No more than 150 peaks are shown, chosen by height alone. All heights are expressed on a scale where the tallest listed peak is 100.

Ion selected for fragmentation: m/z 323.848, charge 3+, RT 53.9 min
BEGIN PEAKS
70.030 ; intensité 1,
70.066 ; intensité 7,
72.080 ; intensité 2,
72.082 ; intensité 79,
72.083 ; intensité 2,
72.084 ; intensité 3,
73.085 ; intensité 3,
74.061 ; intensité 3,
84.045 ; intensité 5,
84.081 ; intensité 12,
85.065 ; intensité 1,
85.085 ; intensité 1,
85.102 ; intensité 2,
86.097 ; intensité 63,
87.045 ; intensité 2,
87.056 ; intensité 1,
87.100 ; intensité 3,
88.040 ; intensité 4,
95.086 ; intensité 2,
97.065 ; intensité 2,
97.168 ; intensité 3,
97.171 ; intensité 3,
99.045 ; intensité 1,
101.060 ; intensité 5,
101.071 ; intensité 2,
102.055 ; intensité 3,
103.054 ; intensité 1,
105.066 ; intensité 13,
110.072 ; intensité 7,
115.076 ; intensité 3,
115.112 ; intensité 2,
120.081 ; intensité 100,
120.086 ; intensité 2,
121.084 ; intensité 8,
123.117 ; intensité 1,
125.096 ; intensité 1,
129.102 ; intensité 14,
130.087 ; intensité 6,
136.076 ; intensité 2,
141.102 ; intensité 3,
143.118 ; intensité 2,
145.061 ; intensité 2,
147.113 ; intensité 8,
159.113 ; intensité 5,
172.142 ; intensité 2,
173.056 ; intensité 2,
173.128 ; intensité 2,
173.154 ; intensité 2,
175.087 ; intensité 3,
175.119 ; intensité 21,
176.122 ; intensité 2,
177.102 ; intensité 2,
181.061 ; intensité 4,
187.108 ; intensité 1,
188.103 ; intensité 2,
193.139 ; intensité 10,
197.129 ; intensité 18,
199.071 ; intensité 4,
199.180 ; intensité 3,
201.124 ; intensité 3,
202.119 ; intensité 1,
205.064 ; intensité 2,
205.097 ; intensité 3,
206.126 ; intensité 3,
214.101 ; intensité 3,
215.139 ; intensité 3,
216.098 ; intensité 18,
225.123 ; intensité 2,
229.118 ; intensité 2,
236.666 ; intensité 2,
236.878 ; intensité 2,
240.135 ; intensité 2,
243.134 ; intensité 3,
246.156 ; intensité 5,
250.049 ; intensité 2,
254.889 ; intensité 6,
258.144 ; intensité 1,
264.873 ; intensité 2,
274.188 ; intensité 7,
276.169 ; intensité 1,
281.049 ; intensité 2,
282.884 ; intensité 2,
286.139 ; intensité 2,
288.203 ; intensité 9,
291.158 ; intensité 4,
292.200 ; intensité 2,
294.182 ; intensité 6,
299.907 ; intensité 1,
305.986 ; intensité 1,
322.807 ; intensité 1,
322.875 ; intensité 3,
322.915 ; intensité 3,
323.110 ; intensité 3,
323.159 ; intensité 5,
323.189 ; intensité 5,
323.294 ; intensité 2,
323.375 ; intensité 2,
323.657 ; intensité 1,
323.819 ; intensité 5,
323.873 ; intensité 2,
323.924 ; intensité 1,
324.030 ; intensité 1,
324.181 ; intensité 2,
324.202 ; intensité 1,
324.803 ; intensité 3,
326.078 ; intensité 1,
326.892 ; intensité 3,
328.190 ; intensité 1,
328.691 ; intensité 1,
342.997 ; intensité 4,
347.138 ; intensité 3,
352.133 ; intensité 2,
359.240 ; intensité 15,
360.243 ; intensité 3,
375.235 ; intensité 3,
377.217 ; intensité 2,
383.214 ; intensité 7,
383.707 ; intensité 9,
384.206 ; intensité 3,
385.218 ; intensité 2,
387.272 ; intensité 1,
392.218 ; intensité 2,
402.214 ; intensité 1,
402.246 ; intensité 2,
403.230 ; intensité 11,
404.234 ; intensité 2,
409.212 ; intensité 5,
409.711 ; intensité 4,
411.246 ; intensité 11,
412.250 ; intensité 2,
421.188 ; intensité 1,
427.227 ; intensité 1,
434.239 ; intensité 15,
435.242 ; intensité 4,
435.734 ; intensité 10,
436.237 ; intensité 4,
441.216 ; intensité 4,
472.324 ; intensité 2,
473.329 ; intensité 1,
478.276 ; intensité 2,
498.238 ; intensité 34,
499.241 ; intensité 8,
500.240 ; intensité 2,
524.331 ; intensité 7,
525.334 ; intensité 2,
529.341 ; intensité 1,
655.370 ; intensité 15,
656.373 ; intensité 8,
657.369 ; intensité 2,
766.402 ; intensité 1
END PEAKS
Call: VSQMIHVR [99%]
Mods: none | Molecular formula: C41H72N14O11S | Intensity explained: 33% | Measured neutral mass: 968.522 Da | Order taken from the database: none
Fragment annotation: 72.082 = immonium V, 86.097 = immonium L/I, 175.119 = y1, 655.370 = y5, 411.246 = y3, 435.734 = y7(2+), 383.707 = y6-NH3(2+), 656.373 = y5 13C, 274.188 = y2, 110.072 = immonium H, 524.331 = y4, 159.113 = a2, 84.045 = immonium Q-NH3, 436.237 = y7(2+) 13C, 73.085 = immonium V 13C, 87.100 = immonium L/I 13C, 347.138 = internal SQM, 206.126 = y3(2+), 384.206 = y6-NH3(2+) 13C, 525.334 = y4 13C, 101.071 = immonium Q, 392.218 = y6(2+), 412.250 = y3 13C, 176.122 = y1 13C, 328.190 = y5(2+), 766.402 = y6-NH3, 328.691 = y5(2+) 13C, 187.108 = b2

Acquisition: The sample was sourced from Drosophila melanogaster. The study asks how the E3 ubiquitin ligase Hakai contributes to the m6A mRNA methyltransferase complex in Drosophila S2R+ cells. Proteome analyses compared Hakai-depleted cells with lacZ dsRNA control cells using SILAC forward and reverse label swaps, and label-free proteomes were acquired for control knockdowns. Conditions of this sample: strain: S2R+; material: cells; genotype: control knockdown (lacZ dsRNA). The digestion used trypsin. Which instrument and fragmentation? Q Exactive Plus and HCD.